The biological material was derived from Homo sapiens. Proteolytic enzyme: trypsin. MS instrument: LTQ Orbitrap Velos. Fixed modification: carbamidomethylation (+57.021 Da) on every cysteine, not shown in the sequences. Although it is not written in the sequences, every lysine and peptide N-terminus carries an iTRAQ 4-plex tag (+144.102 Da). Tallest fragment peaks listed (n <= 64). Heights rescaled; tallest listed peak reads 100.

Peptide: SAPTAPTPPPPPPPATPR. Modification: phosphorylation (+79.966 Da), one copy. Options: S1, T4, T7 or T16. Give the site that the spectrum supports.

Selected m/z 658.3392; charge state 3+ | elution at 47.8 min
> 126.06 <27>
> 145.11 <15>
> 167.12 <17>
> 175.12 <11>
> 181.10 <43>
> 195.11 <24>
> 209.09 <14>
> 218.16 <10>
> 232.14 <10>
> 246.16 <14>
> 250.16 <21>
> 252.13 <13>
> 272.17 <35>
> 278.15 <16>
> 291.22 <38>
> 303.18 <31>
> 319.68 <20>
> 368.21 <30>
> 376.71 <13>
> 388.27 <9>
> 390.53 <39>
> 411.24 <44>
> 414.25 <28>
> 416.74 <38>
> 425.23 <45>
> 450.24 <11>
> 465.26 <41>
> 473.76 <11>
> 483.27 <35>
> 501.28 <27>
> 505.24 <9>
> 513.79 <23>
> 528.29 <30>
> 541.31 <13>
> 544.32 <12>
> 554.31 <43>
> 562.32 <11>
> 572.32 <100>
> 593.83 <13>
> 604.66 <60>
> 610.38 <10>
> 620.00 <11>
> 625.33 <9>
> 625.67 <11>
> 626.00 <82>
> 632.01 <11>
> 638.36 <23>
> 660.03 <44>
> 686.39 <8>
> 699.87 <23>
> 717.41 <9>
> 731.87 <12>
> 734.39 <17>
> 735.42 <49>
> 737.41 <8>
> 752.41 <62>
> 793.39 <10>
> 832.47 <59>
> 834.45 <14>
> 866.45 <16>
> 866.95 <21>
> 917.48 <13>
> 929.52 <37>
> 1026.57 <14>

A fit to b4 at 501.28 and b5 at 572.32 is obtained with T7 and not with T4. A modification at T7 accounts for b2 at 303.18, b4 at 501.28 and b5 at 572.32, whereas one at S1 does not. T7 fits y9²⁺ at 465.26, y7 at 735.42 and y8 at 832.47; the alternative, T16, fails to. The modified residue is T7: SAPTAPT[Phospho]PPPPPPPATPR.

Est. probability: 99%
Marked peaks: whole tag 145.11, int. PP-CO 167.12, y1 175.12, int. PP 195.11, b1 232.14, y2 272.17, b2 303.18, y6²⁺ 319.68, y7²⁺ 368.21, y8²⁺ 416.74, y9²⁺ 465.26, b4-H2O 483.27, b4 501.28, y10²⁺ 513.79, y5 541.31, a5 544.32, b5-H2O 554.31, y11²⁺ 562.32, b5 572.32, y6 638.36, y7-H2O 717.41, y7 735.42, b7-H3PO4 752.41, y8 832.47, y9 929.52, y10 1026.57